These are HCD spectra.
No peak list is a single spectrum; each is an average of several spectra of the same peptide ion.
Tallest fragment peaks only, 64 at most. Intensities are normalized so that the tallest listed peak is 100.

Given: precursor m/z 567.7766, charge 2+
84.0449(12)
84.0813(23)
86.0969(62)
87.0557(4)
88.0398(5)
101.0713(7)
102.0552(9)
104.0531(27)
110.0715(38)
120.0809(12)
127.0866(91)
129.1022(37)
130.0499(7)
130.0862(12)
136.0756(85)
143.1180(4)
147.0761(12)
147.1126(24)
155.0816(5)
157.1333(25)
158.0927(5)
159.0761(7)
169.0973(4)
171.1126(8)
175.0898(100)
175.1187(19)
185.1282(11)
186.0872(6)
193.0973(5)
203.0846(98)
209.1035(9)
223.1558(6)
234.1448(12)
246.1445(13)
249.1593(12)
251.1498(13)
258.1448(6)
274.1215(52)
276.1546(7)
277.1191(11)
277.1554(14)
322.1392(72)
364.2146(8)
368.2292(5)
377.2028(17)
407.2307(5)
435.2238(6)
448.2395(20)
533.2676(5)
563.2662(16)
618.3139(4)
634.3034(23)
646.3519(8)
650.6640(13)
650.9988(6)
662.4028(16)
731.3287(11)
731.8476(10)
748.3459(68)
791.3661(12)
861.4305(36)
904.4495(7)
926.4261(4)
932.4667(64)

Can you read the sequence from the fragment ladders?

Precursor m/z 567.7766 at 2+ works out to 1133.539 Da neutral mass.

y ions, from the C-terminus, starting at water plus a proton (19.018):
y1 147.1126: +128.0948 = K
y2 276.1546: +129.0420 = E
y3 377.2028: +101.0482 = T
y4 448.2395: +71.0367 = A
y5 563.2662: +115.0267 = D
y6 634.3034: +71.0372 = A
y7 748.3459: +114.0425 = N
y8 861.4305: +113.0846 = L/I
y9 932.4667: +71.0362 = A
Taking the last y ion from MH+ leaves 202.08 = possibly A + M, or C + V, or T + T

From the N-terminus, the b series, with one proton (1.007) as its origin:
b2 203.0846: +202.0773 = possibly A + M, or C + V, or D + S, or T + T
b3 274.1215: +71.0369 = A

So far the sequence reads [gap 202.0773]ALNADATEK, with masses in place of the unread parts. Mass does not tell L from I, so L stands for either.

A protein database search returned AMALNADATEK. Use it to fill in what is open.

Gap 202.0773 -> AM (202.078)
The peptide's calculated mass is 1133.539 Da.

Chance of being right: 0.99
Ions assigned: a2 (175.0898), b2 (203.0846), y7 (748.3459), y9 (932.4667), Imm-L/I (86.0969), b3 (274.1215), y1-H2O (129.1022), y8 (861.4305), Imm-M (104.0531), int. AL-CO (157.1333), y1 (147.1126), Imm-K-NH3 (84.0813), y6 (634.3034), y4 (448.2395), y3 (377.2028), y5 (563.2662), y1-NH3 (130.0862), Imm-E-H2O (84.0449), int. AL (185.1282), Imm-E (102.0552), y2 (276.1546), int. NA (186.0872), y2-H2O (258.1448), Imm-D (88.0398), int. NA-CO (158.0927), Imm-N (87.0557)